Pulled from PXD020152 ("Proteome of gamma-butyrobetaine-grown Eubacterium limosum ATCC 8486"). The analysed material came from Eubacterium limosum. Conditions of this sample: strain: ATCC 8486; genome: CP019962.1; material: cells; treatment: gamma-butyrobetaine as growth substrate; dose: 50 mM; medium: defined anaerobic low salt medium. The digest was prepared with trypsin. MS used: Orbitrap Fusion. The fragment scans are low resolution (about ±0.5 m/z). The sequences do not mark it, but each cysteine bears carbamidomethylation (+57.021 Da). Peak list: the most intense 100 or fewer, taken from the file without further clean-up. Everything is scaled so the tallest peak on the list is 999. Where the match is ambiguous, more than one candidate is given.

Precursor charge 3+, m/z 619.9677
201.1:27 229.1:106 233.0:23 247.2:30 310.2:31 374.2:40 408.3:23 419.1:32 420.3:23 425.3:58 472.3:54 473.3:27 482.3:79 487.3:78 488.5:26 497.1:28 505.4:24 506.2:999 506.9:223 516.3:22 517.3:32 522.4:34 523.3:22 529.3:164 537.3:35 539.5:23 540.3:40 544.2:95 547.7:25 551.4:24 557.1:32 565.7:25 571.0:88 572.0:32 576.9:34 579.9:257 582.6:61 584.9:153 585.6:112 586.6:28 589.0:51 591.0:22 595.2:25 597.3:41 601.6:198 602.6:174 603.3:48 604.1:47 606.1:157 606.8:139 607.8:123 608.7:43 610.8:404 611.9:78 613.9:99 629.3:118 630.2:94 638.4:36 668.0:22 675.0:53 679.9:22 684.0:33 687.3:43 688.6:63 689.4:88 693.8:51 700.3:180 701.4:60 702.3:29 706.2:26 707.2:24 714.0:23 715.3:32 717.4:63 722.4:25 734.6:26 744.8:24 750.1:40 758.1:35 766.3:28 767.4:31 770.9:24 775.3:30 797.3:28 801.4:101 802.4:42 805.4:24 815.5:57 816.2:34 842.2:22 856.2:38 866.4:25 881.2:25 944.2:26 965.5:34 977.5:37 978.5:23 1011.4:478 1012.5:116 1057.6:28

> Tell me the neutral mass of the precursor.
1856.881 Da, which is the difference m/z − 1.00728 multiplied by 3.

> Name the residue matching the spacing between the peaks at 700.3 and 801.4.
Gap of 101.1 observed, consistent with residue mass 101.0 for threonine (T).

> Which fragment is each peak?
310.2 = y2, 425.3 = y3, 482.3 = y4, 529.3 = b9^2+, 571.0 = b10-H2O^2+, 579.9 = b10^2+, 606.8 = b11-NH3^2+ or b11-H2O^2+, 629.3 = y5, 700.3 = y6, 701.4 = y6 isotope, 801.4 = y7, 802.4 = y7 isotope, 815.5 = b7, 1057.6 = b9

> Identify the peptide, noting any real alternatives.
DRELTAEEITAFGDYK, 99%